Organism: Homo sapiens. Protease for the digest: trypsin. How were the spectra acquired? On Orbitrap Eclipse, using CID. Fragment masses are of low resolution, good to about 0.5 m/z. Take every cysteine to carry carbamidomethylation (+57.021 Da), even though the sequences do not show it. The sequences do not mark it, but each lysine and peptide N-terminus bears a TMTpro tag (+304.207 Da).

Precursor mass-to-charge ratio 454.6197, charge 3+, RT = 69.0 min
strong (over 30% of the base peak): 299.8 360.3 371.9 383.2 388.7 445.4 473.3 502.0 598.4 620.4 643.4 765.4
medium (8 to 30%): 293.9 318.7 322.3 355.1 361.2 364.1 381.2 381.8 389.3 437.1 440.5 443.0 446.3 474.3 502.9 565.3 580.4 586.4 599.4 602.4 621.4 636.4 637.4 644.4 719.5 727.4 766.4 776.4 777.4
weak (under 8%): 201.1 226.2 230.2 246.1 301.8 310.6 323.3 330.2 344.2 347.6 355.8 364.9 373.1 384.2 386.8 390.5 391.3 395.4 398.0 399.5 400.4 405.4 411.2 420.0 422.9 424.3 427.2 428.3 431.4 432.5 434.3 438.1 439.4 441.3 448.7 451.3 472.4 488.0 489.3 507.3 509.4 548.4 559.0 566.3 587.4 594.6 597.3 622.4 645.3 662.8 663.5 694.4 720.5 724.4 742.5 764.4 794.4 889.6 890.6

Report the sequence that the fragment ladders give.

With a charge of 3+, the precursor at m/z 454.6197 amounts to 1360.837 Da as a neutral molecule.

For the y series, read from the C-terminus and start from water plus a proton (19.018):
y2 246.1: +227.1 = a gap, perhaps A + R, or L/I + N, or Q + V
y3 360.3: +114.2 = N
y4 473.3: +113.0 = L/I
y5 586.4: +113.1 = L/I
y6 643.4: +57.0 = G
y7 742.5: +99.1 = V
Delta mass, final y ion to intact peptide (MH+): 619.3 = a gap, perhaps E + W, after taking off the terminal +304.21

b series | from N-terminus | start H+ (1.007):
b2 507.3: +506.3 = a gap, perhaps A + M, or D + S, or T + T, after taking off the terminal +304.21
b3 620.4: +113.1 = L/I
b4 719.5: +99.1 = V
b5 776.4: +56.9 = G
b6 889.6: +113.2 = L/I

Putting the steps together: [506.3]LVGLLN[227.1]. This is not a full sequence. Any L could be I.

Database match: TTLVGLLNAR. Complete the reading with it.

506.3 Da is [+304.2071]-TT, whose residues add up to 506.303.
227.1 Da is AR, whose residues add up to 227.138.
Whole peptide: calculated 1360.836 Da, measured 1360.837.

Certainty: very strong
Annotated peaks:
* 360.3 = y3
* 445.4 = b6²⁺
* 502.0 = b7²⁺
* 473.3 = y4
* 643.4 = y6
* 620.4 = b3
* 371.9 = y7²⁺
* 388.7 = b5²⁺
* 776.4 = b5
* 322.3 = y6²⁺
* 644.4 = y6 iso1
* 719.5 = b4
* 474.3 = y4 iso1
* 586.4 = y5
* 361.2 = y3 iso1
* 621.4 = b3 iso1
* 602.4 = b3-H2O
* 777.4 = b5 iso1
* 293.9 = y5²⁺
* 489.3 = b2-H2O
* 889.6 = b6
* 720.5 = b4 iso1
* 742.5 = y7
* 587.4 = y5 iso1
* 507.3 = b2
* 246.1 = y2
* 890.6 = b6 iso1